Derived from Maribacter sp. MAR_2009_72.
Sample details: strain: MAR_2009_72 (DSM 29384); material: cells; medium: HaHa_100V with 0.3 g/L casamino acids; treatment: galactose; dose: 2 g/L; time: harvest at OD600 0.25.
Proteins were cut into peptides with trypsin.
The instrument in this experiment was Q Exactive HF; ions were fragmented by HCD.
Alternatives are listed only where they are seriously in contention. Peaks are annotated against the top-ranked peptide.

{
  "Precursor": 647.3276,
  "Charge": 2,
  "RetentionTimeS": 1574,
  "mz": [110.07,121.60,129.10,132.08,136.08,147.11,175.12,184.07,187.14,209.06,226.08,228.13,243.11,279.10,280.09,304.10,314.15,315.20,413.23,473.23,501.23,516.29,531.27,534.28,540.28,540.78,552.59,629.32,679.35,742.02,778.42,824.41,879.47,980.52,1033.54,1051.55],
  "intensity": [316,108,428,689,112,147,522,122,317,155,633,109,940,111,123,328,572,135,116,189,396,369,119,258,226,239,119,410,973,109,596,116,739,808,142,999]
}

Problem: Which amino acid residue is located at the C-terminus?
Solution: It is arginine (R).

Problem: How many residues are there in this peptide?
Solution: 11 residues.

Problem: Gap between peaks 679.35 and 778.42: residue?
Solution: The residue matching the gap of 99.07 is valine (V), residue mass 99.07.

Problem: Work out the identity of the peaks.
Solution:
136.08: imm Y
175.12: y1
226.08: b2-NH3
228.13: int IN
243.11: b2
314.15: b3
516.29: y4
679.35: y5
778.42: y6
879.47: y7
980.52: y8
1033.54: y9-H2O
1051.55: y9

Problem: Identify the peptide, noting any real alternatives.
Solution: NQATTVYINNR
Chance of being right: 90%

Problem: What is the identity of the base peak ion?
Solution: m/z 1051.55 is y9: the last 9 residues (ATTVYINNR), charge 1+.

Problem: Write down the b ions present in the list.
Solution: b2 and b3.

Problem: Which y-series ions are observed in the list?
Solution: y1, y4, y5, y6, y7, y8 and y9.